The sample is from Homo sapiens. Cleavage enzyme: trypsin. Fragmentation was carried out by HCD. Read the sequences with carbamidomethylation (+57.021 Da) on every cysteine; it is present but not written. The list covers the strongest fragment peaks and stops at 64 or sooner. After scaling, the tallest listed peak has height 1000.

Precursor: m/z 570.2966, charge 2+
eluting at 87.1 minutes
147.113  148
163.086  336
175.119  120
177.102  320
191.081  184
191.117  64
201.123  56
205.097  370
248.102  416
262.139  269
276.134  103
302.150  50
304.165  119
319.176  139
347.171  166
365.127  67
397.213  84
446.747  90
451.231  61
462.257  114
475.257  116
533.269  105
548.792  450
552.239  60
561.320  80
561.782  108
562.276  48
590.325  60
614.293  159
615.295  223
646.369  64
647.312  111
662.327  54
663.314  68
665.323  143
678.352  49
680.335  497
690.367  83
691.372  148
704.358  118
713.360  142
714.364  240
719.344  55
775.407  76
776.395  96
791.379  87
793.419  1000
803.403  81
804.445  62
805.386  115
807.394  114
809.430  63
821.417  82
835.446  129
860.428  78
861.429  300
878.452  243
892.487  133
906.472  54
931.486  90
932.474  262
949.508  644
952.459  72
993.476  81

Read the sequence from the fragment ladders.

For precursor m/z 570.2966 and charge 2+: neutral mass 1138.579 Da.

y ions, from the C-terminus, starting at water plus a proton (19.018):
y1 147.113: +128.095 = K
y2 262.139: +115.026 = D
y4 533.269: +271.130 = a gap that could be D + R
y5 680.335: +147.066 = F
y6 793.419: +113.084 = L/I
y7 892.487: +99.068 = V
y8 949.508: +57.021 = G
The last y ion falls 190.08 short of MH+, which corresponds to F with the terminal +43.01

With a proton (1.007) as the starting point, the b ladder from the N-terminus reads:
b1 191.081: +190.074 = F with the terminal +43.01
b2 248.102: +57.021 = G
b3 347.171: +99.069 = V
b(n) 878.452: +531.281 = a stretch of undetermined residues
b(n) 993.476: +115.024 = D
Last b ion to whole peptide (MH+, less water): 128.10 = K

Partial sequence: (carb)-FGVLF[271.130 Da]DK. L stands for leucine or isoleucine, which have the same mass.

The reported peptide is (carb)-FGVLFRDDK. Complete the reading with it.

RD accounts for the 271.130 gap (calc. 271.128).
Calculated mass 1138.577 Da; observed 1138.579 Da.

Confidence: firm, 99%
Peak annotations: 147.113 (y1) | 163.086 (a1) | 191.081 (b1) | 248.102 (b2) | 262.139 (y2) | 319.176 (a3) | 347.171 (b3) | 397.213 (y6++) | 446.747 (y7++) | 475.257 (y8++) | 533.269 (y4) | 561.782 (precursor-NH3++) | 662.327 (y5-H2O) | 663.314 (y5-NH3) | 680.335 (y5) | 775.407 (y6-H2O) | 776.395 (y6-NH3) | 793.419 (y6) | 861.429 (b7-NH3) | 878.452 (b7) | 892.487 (y7) | 932.474 (y8-NH3) | 949.508 (y8) | 993.476 (b8)